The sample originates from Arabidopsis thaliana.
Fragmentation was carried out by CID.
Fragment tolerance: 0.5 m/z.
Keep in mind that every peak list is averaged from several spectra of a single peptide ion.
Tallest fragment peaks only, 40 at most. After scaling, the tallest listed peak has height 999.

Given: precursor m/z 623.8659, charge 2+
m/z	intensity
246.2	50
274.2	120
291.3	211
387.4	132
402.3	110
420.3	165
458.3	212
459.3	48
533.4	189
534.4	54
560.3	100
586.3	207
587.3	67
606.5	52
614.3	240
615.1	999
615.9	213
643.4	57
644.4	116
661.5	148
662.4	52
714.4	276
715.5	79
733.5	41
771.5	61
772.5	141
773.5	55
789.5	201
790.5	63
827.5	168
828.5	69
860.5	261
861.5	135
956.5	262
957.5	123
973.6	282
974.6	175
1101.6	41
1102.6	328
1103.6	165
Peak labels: parent-18^2 at 615.1 | y7 at 973.6 | b5 at 714.4 | b7 at 956.5 | y6 at 860.5 | b3 at 458.3 | y1 at 291.3 | b4 at 586.3 | y5 at 789.5 | y3 at 533.4 | y7 isotope at 974.6 | b6 at 827.5 | y2 at 420.3 | y4 at 661.5 | y5-17 at 772.5 | y6 isotope at 861.5 | b2 at 387.4 | b7 isotope at 957.5 | b1 at 274.2 | y4-17 at 644.4 | y2-18 at 402.3 | b5 isotope at 715.5 | b6 isotope at 828.5 | b4 isotope at 587.3 | y5 isotope at 790.5 | y5-18 at 771.5 | y4-18 at 643.4 | y5-17 isotope at 773.5 | y3 isotope at 534.4 | y4 isotope at 662.4 | a1 at 246.2 | b3 isotope at 459.3
Sequences that fit:
1) (+144.10)-ELAQQIEK(+144.10) - 99%
PTMs: an iTRAQ 4-plex tag on the N-terminus and an iTRAQ 4-plex tag on K8